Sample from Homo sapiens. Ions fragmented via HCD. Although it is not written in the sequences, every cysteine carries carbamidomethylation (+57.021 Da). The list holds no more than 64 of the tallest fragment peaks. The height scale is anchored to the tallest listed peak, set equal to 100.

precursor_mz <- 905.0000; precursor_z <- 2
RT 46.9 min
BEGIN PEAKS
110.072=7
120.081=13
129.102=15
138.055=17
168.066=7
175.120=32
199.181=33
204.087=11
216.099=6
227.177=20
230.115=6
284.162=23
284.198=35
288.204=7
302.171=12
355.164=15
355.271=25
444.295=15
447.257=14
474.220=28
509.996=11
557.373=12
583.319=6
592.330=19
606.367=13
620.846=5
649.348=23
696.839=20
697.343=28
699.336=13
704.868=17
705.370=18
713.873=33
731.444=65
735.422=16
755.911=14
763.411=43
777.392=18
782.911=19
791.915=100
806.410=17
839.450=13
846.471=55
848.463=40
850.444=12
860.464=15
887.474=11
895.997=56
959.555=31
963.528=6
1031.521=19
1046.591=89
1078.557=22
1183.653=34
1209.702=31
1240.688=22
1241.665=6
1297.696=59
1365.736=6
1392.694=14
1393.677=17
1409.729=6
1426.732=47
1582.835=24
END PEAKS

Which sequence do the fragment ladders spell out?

Given a precursor m/z of 905.0000 and a charge of 2+, the neutral mass equals 1807.985 Da.

From a start of water plus a proton (19.018), the y ions read from the C-terminal end:
y1 175.120: +156.102 = R
y2 288.204: +113.084 = L/I
y(n) 444.295: +156.091 = tentatively R, or G + V, order unknown
y(n) 557.373: +113.078 = L/I
y(n) 731.444: +174.071 = tentatively S + S
y(n) 846.471: +115.027 = D
y(n) 959.555: +113.084 = L/I
y(n) 1046.591: +87.036 = S
y(n) 1183.653: +137.062 = H
y(n) 1297.696: +114.043 = tentatively N, or G + G
y(n) 1426.732: +129.036 = E
y(n) 1582.835: +156.103 = tentatively R, or G + V, order unknown
From the last y ion up to MH+: 226.16 = tentatively L/I + L/I

With a proton (1.007) as the starting point, the b ladder from the N-terminus reads:
b2 227.177: +226.170 = tentatively L/I + L/I
b3 284.198: +57.021 = G
b(n) 763.411: +479.213 = a stretch that the mass alone does not identify
b(n) 850.444: +87.033 = S
b(n) 963.528: +113.084 = L/I
b(n) 1078.557: +115.029 = D

b 284.198 plus y 1426.732 differs from the neutral mass plus two protons by 99.07 = V

What the steps support is [gap 226.170]GVE[gap 114.043]HSLD[gap 174.071]L[gap 156.091]LR; they leave the rest open. Mass does not tell L from I, so L stands for either.

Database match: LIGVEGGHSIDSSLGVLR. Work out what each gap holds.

226.170 Da is LI, whose residues add up to 226.168.
114.043 Da is GG, whose residues add up to 114.043.
174.071 Da is SS, whose residues add up to 174.064.
156.091 Da is GV, whose residues add up to 156.090.
The peptide's calculated mass is 1807.979 Da.

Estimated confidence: almost certain
Assignments: 110.072 imm. H; 175.120 y1; 199.181 a2; 227.177 b2; 284.198 b3; 288.204 y2; 444.295 y4; 557.373 y5; 583.319 y11-H2O++; 592.330 y11++; 620.846 y12++; 649.348 y13++; 704.868 y14-H2O++; 705.370 y14-H2O++ iso1; 713.873 y14++; 731.444 y7; 735.422 a8; 763.411 b8; 782.911 y16-H2O++; 791.915 y16++; 839.450 y17-H2O++; 846.471 y8; 848.463 y17++; 850.444 b9; 895.997 precursor-H2O++; 959.555 y9; 963.528 b10; 1046.591 y10; 1078.557 b11; 1183.653 y11; 1297.696 y13; 1426.732 y14; 1582.835 y16